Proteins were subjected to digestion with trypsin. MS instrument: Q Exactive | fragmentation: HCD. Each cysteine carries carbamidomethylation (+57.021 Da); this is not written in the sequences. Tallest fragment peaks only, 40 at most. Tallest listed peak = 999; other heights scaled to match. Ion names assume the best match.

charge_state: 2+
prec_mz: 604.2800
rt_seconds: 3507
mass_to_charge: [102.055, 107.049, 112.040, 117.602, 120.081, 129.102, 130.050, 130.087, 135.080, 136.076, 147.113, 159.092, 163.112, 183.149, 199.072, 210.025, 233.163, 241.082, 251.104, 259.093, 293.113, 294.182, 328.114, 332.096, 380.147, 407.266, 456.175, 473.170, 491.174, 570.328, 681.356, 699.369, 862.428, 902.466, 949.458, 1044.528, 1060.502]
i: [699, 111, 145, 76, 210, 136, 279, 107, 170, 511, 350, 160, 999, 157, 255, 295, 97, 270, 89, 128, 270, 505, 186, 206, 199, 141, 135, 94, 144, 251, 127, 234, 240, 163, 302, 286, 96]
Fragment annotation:
* 102.055 = a1
* 120.081 = immonium F
* 129.102 = y1-H2O
* 130.050 = b1
* 130.087 = y1-NH3
* 136.076 = immonium Y
* 147.113 = y1
* 241.082 = b2-H2O
* 251.104 = internal SY
* 259.093 = b2
* 293.113 = internal YE
* 294.182 = y2
* 328.114 = b3-H2O
* 380.147 = internal ESY
* 407.266 = y3
* 456.175 = internal YEY
* 491.174 = b4-H2O
* 570.328 = y4
* 681.356 = y5-H2O
* 699.369 = y5
* 862.428 = y6
* 949.458 = y7
* 1060.502 = y8-H2O
Peptide call: (ac)-SESYEYLFK (confidence 99%)
PTMs: acetylation on the N-terminus; Formula: C57H78N10O19; Monoisotopic mass: 1206.5445 Da; Intensity explained: 64%; Bond coverage: 8 of 8; Measured neutral mass: 1206.545 Da; Order taken from the database: none